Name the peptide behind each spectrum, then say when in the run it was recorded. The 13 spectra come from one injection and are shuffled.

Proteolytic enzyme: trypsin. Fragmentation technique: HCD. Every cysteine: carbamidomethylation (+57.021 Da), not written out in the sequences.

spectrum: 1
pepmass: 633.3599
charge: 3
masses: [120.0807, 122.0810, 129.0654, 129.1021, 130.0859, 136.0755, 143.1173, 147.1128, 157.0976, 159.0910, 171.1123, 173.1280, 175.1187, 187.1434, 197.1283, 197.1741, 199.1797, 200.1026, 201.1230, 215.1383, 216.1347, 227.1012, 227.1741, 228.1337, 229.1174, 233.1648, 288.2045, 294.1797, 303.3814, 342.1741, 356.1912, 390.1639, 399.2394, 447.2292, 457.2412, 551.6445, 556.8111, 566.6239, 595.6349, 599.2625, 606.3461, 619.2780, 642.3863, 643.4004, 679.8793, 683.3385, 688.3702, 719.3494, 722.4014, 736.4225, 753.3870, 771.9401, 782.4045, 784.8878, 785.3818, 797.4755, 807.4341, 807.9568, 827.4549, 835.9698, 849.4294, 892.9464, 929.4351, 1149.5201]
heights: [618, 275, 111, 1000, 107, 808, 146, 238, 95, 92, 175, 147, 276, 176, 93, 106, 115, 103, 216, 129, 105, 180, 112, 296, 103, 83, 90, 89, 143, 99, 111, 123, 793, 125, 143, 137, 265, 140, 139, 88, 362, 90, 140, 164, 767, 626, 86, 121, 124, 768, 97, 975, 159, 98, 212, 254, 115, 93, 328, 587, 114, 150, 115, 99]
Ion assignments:
y(1)	175.12
y(7)	797.48
y(7)++	399.24
y(10)++	556.81
y(11)++	606.35
y(12)++	679.88
y(13)++	736.42
y(14)++	771.94
y(15)++	835.97
b(2)	129.07
b(3)	228.13
b(4)	356.19
y(15)-NH3++	827.45
internal GV-CO	129.10
internal LG-CO	143.12
internal GV	157.10
internal LG	171.11
internal VT-CO	173.13
internal QA	200.10
internal VT	201.12
immonium F	120.08
Assignment: AGVQALFVTVDAPQLGRR (very strong, 99%)
Recorded at 63.8 min

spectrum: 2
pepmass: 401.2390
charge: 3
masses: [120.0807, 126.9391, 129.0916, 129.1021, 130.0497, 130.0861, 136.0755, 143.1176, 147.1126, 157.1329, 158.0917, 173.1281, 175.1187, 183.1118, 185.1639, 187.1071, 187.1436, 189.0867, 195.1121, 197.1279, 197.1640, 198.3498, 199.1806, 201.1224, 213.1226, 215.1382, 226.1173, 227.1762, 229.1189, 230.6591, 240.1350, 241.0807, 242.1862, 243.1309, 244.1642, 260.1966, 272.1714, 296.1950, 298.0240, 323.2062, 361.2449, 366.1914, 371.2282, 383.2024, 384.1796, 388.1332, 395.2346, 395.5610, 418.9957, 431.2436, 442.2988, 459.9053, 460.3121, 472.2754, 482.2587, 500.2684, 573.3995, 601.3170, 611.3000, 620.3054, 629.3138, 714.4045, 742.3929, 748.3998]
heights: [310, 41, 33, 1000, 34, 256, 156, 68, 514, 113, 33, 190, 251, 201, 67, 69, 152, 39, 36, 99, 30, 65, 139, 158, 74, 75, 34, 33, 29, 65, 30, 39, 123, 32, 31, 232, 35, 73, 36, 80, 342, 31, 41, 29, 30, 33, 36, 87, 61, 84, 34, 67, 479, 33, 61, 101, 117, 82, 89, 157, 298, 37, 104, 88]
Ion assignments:
y(1)	147.11
y(2)	260.20
y(3)	361.24
y(4)	460.31
y(4)++	230.66
y(5)	573.40
b(2)	242.19
b(3)	371.23
b(4)	500.27
b(5)	629.31
b(6)	742.39
y(1)-H2O	129.10
y(1)-NH3	130.09
y(4)-H2O	442.30
b(4)-H2O	482.26
b(5)-H2O	611.30
a(4)	472.28
a(5)	601.32
a(6)	714.40
precursor-H2O+++	395.23
precursor-NH3+++	395.56
internal EEE	388.13
Assignment: KIEEEIVTLK (very strong, 99%)
Recorded at 47.4 min

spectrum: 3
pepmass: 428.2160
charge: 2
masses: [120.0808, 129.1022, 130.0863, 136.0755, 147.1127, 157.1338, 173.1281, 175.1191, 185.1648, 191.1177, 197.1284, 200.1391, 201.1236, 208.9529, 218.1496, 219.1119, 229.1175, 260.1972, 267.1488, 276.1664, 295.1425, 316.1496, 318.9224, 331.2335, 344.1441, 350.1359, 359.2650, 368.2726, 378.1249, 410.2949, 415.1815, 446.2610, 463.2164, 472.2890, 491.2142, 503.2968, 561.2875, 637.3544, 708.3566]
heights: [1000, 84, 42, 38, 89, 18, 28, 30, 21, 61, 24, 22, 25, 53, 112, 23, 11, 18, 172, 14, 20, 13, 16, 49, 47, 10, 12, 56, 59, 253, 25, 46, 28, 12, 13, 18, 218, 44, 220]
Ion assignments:
y(1)	147.11
y(2)	218.15
y(3)	331.23
y(4)	446.26
y(5)	561.29
y(6)	708.36
b(2)	295.14
y(1)-H2O	129.10
y(1)-NH3	130.09
y(2)-H2O	200.14
y(2)-NH3	201.12
a(2)	267.15
internal DI	229.12
internal DDI	344.14
internal DDIA	415.18
internal FDDI	491.21
immonium F	120.08
Assignment: FFDDIAK (very strong, 99%)
Recorded at 33.4 min

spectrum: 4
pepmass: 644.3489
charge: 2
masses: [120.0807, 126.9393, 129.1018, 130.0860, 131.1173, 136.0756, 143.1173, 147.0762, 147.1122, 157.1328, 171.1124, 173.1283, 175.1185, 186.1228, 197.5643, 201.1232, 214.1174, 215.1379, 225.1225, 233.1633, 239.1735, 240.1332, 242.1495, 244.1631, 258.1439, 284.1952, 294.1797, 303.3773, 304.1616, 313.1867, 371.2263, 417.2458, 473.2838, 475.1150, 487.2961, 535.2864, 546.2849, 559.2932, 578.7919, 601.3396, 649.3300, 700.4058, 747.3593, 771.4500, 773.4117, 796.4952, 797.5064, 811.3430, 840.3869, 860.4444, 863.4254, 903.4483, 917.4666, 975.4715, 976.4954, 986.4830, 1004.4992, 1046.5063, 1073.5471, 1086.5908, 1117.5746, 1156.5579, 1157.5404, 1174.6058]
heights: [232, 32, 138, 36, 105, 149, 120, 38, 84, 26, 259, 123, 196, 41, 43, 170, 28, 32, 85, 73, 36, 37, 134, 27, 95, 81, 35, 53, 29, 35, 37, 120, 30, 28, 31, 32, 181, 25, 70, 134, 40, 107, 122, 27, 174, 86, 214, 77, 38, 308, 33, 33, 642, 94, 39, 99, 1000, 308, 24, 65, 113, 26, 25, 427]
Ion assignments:
y(1)	175.12
y(2)	304.16
y(3)	417.25
y(4)	546.28
y(6)	773.41
y(7)	860.44
y(8)	917.47
y(9)	1004.50
y(10)	1117.57
y(10)++	559.29
y(11)	1174.61
b(2)	171.11
b(3)	284.20
b(4)	371.23
y(9)-H2O	986.48
y(11)-H2O++	578.79
a(2)	143.12
internal LS-CO	173.13
internal LS	201.12
internal GLS-H2O	240.13
internal GLS	258.14
Assignment: IGLSGSQVELER (very strong, 99%)
Recorded at 32.0 min

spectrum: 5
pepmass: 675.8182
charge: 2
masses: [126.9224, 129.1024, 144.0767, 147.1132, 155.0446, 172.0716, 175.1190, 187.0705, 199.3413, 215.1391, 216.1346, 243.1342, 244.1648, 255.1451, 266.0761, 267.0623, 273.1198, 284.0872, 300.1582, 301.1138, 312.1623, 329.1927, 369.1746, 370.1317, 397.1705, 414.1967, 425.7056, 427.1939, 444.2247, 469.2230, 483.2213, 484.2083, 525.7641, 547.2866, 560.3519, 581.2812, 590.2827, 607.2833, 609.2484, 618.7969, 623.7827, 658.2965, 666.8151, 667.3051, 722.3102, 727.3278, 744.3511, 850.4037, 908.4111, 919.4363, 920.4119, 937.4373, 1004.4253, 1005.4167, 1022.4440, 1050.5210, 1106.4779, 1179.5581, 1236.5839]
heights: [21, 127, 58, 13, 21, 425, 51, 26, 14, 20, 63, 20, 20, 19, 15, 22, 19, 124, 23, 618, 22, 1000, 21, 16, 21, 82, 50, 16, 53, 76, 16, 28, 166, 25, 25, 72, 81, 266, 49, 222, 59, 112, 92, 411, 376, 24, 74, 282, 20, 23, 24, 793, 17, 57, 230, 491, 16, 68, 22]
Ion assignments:
y(1)	175.12
y(3)	329.19
y(4)	444.22
y(5)	607.28
y(6)	722.31
y(7)	850.40
y(7)++	425.71
y(8)	937.44
y(8)++	469.22
y(9)	1050.52
y(9)++	525.76
y(10)	1179.56
y(10)++	590.28
y(11)	1236.58
y(11)++	618.80
b(2)	172.07
b(3)	301.11
b(4)	414.20
b(7)	744.35
b(9)	1022.44
y(2)-NH3	255.15
y(4)-NH3	427.19
y(8)-NH3	920.41
y(10)-H2O++	581.28
b(2)-NH3	155.04
b(3)-NH3	284.09
b(4)-NH3	397.17
b(5)-H2O	483.22
b(5)-NH3	484.21
b(7)-NH3	727.33
b(9)-H2O	1004.43
b(9)-NH3	1005.42
a(2)	144.08
a(3)	273.12
precursor-H2O++	666.82
precursor-NH3++	667.31
internal GE	187.07
internal EL-CO	215.14
internal SK	216.13
internal EL	243.13
Assignment: NGELSKDYDGPR (very strong, 99%)
Recorded at 9.5 min

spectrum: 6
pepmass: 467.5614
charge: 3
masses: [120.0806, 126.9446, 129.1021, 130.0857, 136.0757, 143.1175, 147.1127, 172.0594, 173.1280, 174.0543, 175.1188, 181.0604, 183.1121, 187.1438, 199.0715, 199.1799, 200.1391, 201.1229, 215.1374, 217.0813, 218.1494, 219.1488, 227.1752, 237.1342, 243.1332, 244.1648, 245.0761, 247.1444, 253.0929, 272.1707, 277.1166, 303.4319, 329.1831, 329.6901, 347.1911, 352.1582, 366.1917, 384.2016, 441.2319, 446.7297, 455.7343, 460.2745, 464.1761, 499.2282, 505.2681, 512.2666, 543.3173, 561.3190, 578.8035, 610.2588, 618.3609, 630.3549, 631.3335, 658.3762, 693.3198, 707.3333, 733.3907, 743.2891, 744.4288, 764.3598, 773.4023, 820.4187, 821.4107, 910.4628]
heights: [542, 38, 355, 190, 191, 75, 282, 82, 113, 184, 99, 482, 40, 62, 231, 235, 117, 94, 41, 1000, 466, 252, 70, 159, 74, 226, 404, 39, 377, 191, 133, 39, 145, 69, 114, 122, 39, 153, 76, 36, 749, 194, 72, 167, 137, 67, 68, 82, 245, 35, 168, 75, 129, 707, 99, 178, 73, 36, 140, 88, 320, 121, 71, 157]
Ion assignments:
y(1)	147.11
y(2)	218.15
y(3)	347.19
y(4)	460.27
y(5)	561.32
y(6)	658.38
y(6)++	329.69
y(7)	773.40
y(8)	910.46
y(8)++	455.73
y(9)++	505.27
y(10)++	578.80
b(2)	245.08
b(6)	743.29
y(1)-H2O	129.10
y(1)-NH3	130.09
y(2)-H2O	200.14
y(2)-NH3	201.12
y(3)-H2O	329.18
y(5)-H2O	543.32
y(8)-H2O++	446.73
b(5)-H2O	610.26
a(2)	217.08
internal TL-CO	187.14
internal TL	215.14
internal FV-CO	219.15
internal VH	237.13
internal LE	243.13
internal FV	247.14
internal HD	253.09
internal EF	277.12
internal VHD	352.16
internal FVH	384.20
internal PTLE	441.23
internal FVHD	499.23
internal PTLEA	512.27
immonium F	120.08
Assignment: DEFVHDPTLEAK (very strong, 99%)
Recorded at 26.9 min

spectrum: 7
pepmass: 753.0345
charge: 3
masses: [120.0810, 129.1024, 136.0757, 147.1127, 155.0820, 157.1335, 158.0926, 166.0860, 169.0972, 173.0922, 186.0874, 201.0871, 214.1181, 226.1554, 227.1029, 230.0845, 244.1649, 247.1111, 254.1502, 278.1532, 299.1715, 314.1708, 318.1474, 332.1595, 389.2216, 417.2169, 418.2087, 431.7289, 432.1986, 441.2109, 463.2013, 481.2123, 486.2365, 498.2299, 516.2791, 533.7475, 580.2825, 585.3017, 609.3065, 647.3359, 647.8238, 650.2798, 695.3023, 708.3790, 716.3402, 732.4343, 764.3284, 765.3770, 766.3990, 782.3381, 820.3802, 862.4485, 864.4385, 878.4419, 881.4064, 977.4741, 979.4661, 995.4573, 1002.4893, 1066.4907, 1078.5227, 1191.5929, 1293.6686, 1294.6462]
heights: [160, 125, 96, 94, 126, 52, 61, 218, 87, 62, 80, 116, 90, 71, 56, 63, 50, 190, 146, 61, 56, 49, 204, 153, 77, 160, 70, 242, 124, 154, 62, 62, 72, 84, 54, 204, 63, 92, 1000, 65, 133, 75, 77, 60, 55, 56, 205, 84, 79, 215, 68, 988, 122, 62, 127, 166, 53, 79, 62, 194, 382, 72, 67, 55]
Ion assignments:
y(1)	147.11
y(2)	278.15
y(3)	441.21
y(5)	609.31
y(6)	708.38
y(8)	862.45
y(8)++	431.73
y(9)	977.47
y(10)	1078.52
b(2)	247.11
b(3)	318.15
b(4)	417.22
b(5)	580.28
b(6)	695.30
b(7)	782.34
b(8)	881.41
b(9)	995.46
b(10)	1066.49
y(1)-H2O	129.10
b(3)-CH4SO	254.15
b(5)-CH4SO	516.28
b(7)-H2O	764.33
b(10)-CH4SO	1002.49
a(4)	389.22
internal PG	155.08
internal NA-CO	158.09
internal PA	169.10
internal NA	186.09
internal VN	214.12
internal NAI	299.17
internal PAY	332.16
internal PAYM	463.20
internal M[Oxidation]AVY	481.21
internal PGVPAY	585.30
immonium Y	136.08
Assignment: VM[Oxidation]AVYDSVNAITDPGVPAYMK (very strong, 99%)
Recorded at 57.5 min

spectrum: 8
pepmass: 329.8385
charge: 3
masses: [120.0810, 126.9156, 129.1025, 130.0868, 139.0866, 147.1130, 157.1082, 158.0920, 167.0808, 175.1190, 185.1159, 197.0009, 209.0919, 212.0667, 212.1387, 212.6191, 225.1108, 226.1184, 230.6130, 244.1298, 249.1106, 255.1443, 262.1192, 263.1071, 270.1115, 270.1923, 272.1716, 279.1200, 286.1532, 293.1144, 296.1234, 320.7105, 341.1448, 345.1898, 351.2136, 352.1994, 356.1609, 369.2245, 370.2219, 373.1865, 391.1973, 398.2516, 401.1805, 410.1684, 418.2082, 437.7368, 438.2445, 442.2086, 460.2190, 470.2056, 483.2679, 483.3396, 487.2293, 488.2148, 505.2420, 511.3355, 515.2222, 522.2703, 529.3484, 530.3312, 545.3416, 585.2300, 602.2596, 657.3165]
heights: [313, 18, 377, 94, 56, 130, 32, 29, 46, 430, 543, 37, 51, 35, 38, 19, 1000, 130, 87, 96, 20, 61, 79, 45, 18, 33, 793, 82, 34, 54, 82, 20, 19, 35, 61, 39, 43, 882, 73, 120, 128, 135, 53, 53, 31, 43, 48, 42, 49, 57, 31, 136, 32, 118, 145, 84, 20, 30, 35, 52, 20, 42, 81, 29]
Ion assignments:
y(1)	175.12
y(2)	272.17
y(3)	369.22
y(3)++	185.12
y(4)	483.27
b(2)	244.13
b(3)	391.20
b(4)	505.24
y(1)-H2O	157.11
y(1)-NH3	158.09
y(2)-NH3	255.14
y(3)-H2O	351.21
y(3)-NH3	352.20
b(2)-H2O	226.12
b(3)-H2O	373.19
b(4)-H2O	487.23
b(4)-NH3	488.21
b(5)-NH3	602.26
internal FN	262.12
immonium F	120.08
Assignment: DKFNNPPR (very strong, 98%)
Recorded at 3.9 min

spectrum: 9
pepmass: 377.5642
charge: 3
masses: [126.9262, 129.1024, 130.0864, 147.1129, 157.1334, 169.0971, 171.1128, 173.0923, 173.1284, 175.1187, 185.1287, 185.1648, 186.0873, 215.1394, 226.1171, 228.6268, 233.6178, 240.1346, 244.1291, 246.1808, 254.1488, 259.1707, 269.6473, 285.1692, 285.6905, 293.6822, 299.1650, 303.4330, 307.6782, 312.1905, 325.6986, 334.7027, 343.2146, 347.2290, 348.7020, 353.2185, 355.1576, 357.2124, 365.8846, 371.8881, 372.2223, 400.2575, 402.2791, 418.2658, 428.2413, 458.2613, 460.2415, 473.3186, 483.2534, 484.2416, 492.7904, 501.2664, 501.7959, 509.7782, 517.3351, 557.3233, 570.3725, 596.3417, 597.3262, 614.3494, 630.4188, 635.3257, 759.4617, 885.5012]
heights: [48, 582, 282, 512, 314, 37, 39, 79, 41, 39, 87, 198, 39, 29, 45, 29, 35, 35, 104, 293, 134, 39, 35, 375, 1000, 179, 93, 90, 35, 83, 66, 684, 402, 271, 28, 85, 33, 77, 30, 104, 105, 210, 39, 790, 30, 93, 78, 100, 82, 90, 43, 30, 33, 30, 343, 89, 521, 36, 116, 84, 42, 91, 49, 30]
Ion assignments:
y(1)	147.11
y(2)	246.18
y(3)	347.23
y(4)	418.27
y(5)	517.34
y(5)++	259.17
y(6)	630.42
y(7)	759.46
y(9)++	501.80
b(2)	244.13
b(3)	372.22
b(4)	501.27
b(5)	614.35
b(5)++	307.68
b(6)++	357.21
b(8)	885.50
b(9)++	492.79
y(1)-H2O	129.10
y(1)-NH3	130.09
y(4)-H2O	400.26
b(2)-H2O	226.12
b(4)-H2O	483.25
b(4)-NH3	484.24
b(5)-H2O	596.34
b(5)-NH3	597.33
b(5)-NH3++	299.17
b(6)-NH3++	348.70
precursor-NH3+++	371.89
internal VA	171.11
internal AT	173.09
Assignment: KDKELVATVK (very strong, 99%)
Recorded at 5.3 min

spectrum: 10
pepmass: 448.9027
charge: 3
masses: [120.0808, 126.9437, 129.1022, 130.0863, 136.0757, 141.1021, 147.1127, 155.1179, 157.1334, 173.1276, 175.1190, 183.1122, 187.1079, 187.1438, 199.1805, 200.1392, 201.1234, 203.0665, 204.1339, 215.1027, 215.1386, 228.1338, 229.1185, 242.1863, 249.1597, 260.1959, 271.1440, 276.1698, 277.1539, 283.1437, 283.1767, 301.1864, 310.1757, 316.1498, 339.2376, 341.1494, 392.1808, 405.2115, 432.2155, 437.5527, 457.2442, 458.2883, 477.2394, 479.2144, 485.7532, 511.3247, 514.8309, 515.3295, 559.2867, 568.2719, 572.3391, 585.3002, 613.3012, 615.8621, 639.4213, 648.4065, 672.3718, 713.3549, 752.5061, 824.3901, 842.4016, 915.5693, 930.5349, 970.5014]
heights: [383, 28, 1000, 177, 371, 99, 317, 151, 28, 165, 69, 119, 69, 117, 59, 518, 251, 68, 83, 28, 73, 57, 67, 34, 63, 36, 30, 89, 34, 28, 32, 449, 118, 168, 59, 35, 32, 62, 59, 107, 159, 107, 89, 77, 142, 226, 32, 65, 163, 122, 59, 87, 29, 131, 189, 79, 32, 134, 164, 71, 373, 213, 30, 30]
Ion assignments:
y(1)	147.11
y(2)	310.18
y(3)	457.24
y(4)	585.30
y(6)	713.35
y(7)	842.40
y(8)	970.50
y(8)++	485.75
y(9)++	559.29
b(2)	228.13
y(1)-H2O	129.10
y(1)-NH3	130.09
y(4)-NH3	568.27
y(7)-H2O	824.39
y(8)-NH3++	477.24
a(2)	200.14
internal FKE	405.21
immonium F	120.08
immonium Y	136.08
Assignment: NIFKEGAQFYK (very strong, 99%)
Recorded at 52.8 min

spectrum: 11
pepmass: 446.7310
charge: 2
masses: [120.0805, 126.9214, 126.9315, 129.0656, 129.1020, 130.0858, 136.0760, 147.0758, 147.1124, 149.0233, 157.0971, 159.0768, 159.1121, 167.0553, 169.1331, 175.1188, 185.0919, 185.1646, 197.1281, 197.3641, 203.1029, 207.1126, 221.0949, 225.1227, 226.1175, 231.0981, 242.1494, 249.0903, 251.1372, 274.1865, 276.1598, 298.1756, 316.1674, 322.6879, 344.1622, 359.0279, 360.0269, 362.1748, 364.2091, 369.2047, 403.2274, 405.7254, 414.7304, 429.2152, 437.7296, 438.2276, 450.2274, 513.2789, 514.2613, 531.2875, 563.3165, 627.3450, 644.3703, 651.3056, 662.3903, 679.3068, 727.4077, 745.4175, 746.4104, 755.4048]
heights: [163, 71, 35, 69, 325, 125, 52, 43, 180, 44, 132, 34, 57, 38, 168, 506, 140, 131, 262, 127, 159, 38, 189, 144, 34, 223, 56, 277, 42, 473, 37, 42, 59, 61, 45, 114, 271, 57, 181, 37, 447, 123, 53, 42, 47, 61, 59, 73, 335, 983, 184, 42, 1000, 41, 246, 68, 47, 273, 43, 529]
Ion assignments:
y(1)	175.12
y(2)	274.19
y(3)	403.23
y(4)	531.29
y(5)	644.37
y(5)++	322.69
y(6)	745.42
b(2)	249.09
b(3)	362.17
y(4)-H2O	513.28
y(4)-NH3	514.26
y(5)-NH3	627.35
y(6)-H2O	727.41
y(6)-H2O++	364.21
b(2)-CH4SO	185.09
b(3)-CH4SO	298.18
b(3)-H2O	344.16
a(2)	221.09
precursor-CH4SO++	414.73
precursor-H2O++	437.73
internal LQ	242.15
Assignment: M[Oxidation]TLQEVR (very strong, 99%)
Recorded at 8.9 min

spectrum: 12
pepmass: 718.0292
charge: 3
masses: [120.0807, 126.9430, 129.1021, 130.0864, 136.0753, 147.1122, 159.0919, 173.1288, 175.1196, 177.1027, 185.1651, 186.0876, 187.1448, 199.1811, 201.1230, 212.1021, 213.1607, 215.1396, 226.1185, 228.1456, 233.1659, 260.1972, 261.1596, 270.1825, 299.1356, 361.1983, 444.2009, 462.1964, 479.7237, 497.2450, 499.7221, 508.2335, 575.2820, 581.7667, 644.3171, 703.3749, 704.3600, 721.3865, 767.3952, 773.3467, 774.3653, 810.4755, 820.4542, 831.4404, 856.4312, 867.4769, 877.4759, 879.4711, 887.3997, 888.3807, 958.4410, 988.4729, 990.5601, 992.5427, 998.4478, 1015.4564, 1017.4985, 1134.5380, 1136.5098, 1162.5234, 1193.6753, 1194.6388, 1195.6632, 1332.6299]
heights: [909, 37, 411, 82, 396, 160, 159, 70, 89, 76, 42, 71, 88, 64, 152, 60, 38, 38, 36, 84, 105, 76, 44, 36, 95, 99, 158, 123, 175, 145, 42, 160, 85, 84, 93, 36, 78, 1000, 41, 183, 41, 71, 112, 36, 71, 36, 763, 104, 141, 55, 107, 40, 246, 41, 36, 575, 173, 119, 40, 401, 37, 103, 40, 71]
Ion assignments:
y(1)	147.11
y(2)	260.20
y(6)	721.39
y(6)++	361.20
y(7)	820.45
y(8)	877.48
y(9)	990.56
y(11)	1194.64
b(2)	228.15
b(5)	497.25
b(6)	644.32
b(7)	773.35
b(8)	887.40
b(8)++	444.20
b(9)	958.44
b(9)++	479.72
b(10)	1015.46
b(10)++	508.23
b(11)	1162.52
b(11)++	581.77
b(13)	1332.63
y(1)-H2O	129.10
y(1)-NH3	130.09
y(6)-H2O	703.37
y(6)-NH3	704.36
b(10)-NH3++	499.72
a(11)	1134.54
internal NA	186.09
internal PN	212.10
internal APG	226.12
internal FL-CO	233.17
internal FL	261.16
internal LGV	270.18
internal PNS	299.14
internal FENA	462.20
internal PNSYI	575.28
immonium F	120.08
immonium Y	136.08
Assignment: RAPGDFENAGFLGVPNSYIK (very strong, 99%)
Recorded at 62.8 min

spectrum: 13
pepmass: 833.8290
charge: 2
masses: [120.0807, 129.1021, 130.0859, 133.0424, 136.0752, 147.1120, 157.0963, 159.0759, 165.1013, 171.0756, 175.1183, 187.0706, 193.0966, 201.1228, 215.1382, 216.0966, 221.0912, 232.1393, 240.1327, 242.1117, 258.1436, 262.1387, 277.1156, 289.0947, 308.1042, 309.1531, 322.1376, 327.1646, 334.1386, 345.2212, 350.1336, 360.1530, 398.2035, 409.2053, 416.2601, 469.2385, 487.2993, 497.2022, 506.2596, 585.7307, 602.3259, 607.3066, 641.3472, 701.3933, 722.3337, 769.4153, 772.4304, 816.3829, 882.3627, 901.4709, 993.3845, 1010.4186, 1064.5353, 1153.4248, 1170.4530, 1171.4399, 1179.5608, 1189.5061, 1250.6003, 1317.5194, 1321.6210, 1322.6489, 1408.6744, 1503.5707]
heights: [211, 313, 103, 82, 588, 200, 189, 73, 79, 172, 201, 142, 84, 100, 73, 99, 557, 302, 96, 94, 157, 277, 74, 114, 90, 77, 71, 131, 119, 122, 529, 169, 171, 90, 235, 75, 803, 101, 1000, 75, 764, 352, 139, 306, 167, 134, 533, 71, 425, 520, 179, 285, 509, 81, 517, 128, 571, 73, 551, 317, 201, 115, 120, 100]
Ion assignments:
y(1)	147.11
y(2)	262.14
y(3)	409.21
y(4)	506.26
y(5)	607.31
y(6)	722.33
y(7)	882.36
y(8)	1010.42
y(9)	1170.45
y(9)++	585.73
y(10)	1317.52
y(12)	1503.57
b(2)	221.09
b(3)	350.13
b(4)	497.20
y(1)-H2O	129.10
y(1)-NH3	130.09
y(9)-NH3	1153.42
a(2)	193.10
a(3)	322.14
internal GE-CO	159.08
internal GE	187.07
internal EF	277.12
internal CQ	289.09
internal FC	308.10
internal GEF	334.14
internal PFD	360.15
immonium F	120.08
immonium C(cam)	133.04
immonium Y	136.08
Assignment: YGEFCQCDTPFDK (very strong, 99%)
Recorded at 34.0 min